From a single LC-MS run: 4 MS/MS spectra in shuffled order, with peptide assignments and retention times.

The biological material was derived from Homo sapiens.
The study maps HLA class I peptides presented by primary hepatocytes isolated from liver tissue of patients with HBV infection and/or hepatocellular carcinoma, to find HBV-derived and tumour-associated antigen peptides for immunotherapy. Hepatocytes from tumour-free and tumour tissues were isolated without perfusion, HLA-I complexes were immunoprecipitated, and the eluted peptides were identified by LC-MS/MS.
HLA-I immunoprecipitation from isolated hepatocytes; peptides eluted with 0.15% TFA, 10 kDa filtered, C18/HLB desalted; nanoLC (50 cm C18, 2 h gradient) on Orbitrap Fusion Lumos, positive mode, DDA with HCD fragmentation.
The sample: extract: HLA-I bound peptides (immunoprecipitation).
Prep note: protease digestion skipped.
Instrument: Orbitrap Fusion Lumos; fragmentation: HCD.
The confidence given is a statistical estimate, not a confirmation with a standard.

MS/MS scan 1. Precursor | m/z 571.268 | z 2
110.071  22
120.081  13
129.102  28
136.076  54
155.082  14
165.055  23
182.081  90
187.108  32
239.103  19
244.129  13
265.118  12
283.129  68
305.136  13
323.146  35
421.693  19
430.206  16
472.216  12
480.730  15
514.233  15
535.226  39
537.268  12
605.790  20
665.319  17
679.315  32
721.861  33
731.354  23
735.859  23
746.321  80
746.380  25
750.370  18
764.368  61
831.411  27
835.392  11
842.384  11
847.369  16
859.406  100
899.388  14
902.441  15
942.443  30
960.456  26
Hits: {"GQHPDPNLTY": "99%"}
Marked peaks: imm(H) at 110.071 | imm(Y) at 136.076 | y1 at 182.081 | y2-H2O at 265.118 | y2 at 283.129 | b3-H2O at 305.136 | b3 at 323.146 | b8-NH3(2+) at 421.693 | b8(2+) at 430.206 | b9-NH3(2+) at 472.216 | b9(2+) at 480.730 | b5 at 535.226 | internal-PDPNL at 537.268 | b7 at 746.321 | a8 at 831.411 | b8-NH3 at 842.384 | b8 at 859.406 | b9-H2O at 942.443 | b9 at 960.456
RT: 46.9 min

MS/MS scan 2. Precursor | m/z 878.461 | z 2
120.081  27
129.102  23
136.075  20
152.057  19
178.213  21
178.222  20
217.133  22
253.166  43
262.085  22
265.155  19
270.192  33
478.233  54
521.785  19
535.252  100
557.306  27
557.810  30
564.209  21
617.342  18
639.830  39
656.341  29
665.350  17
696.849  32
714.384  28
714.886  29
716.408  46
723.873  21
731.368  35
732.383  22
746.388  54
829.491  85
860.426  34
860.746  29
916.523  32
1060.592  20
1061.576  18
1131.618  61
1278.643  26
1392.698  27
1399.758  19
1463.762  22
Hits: {"LRPSYVLSGSAM[+15.9949]NVVF": "99%"}
Marked peaks: imm(F) at 120.081 | imm(Y) at 136.075 | b2-NH3 at 253.166 | internal-M[+15.9949]N at 262.085 | y2 at 265.155 | b2 at 270.192 | b10-H2O(2+) at 521.785 | b11-H2O(2+) at 557.306 | b11-H2O(2+) iso1 at 557.810 | b5 at 617.342 | b12(2+) at 639.830 | b13(2+) at 696.849 | b6 at 716.408 | b14(2+) at 746.388 | b7 at 829.491 | b8 at 916.523 | b10 at 1060.592 | b11 at 1131.618 | b12 at 1278.643 | b13 at 1392.698
RT: 78.8 min

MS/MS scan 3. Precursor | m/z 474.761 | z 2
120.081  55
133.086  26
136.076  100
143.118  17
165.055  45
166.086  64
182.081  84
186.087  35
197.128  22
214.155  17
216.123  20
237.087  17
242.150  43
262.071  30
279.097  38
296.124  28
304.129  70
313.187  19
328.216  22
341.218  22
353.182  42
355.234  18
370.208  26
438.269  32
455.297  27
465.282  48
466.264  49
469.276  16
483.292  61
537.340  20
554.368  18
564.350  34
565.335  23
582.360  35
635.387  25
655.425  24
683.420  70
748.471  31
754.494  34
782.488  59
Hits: {"QLAGLVANY": "99%"}
Marked peaks: imm(Y) at 136.076 | y1 at 182.081 | internal-AN at 186.087 | a2 at 214.155 | b2 at 242.150 | y2-NH3 at 279.097 | y2 at 296.124 | b3 at 313.187 | internal-AGLV at 341.218 | b4-NH3 at 353.182 | internal-LAGL at 355.234 | b4 at 370.208 | a5 at 455.297 | b5-H2O at 465.282 | b5-NH3 at 466.264 | b5 at 483.292 | a6 at 554.368 | b6-H2O at 564.350 | b6-NH3 at 565.335 | b6 at 582.360 | b7-H2O at 635.387
RT: 72.8 min

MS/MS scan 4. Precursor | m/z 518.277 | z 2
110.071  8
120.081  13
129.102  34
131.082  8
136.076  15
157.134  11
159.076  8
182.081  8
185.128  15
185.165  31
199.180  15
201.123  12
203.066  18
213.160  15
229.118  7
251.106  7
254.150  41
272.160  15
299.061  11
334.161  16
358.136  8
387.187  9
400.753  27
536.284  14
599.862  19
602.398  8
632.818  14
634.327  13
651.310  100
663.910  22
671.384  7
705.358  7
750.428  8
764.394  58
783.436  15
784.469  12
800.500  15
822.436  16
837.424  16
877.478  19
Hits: {"GTLIDNQFK": "99%"}
Marked peaks: imm(F) at 120.081 | y1-H2O at 129.102 | a2 at 131.082 | b2 at 159.076 | b3-H2O at 254.150 | b3 at 272.160 | internal-DNQ at 358.136 | y4 at 536.284 | y5 at 651.310 | y6 at 764.394 | y7 at 877.478
RT: 53.7 min